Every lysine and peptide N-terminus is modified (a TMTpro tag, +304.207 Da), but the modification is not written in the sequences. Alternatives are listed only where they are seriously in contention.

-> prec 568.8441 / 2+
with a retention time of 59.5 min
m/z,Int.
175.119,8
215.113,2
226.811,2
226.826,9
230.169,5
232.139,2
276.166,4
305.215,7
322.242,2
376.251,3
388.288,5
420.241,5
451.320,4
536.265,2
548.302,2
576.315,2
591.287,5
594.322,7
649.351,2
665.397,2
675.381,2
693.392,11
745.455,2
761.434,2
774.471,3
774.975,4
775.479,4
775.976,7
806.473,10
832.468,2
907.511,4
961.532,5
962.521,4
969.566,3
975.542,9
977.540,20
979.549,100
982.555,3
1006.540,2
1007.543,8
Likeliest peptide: AMSVIVGR, probability 0.99
Modifications: only the fixed ones; Molecular formula: C43[13C]7H90N12[15N]2O13S; Backbone bonds with an ion: 6 of 7; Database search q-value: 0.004; Neutral mass: 1135.674 Da; Cleavage: one end was not made by the enzyme; Order not shown by the fragments: M2-S3
Peak labels:
175.119 y1
215.113 y2-NH3
232.139 y2
305.215 intact tag
376.251 b1
576.315 b3-H2O
594.322 b3
665.397 a4
675.381 b4-H2O
693.392 b4
761.434 y7
806.473 b5

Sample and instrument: The protein sample was treated with trypsin for digestion. Acquired on Orbitrap Fusion Lumos.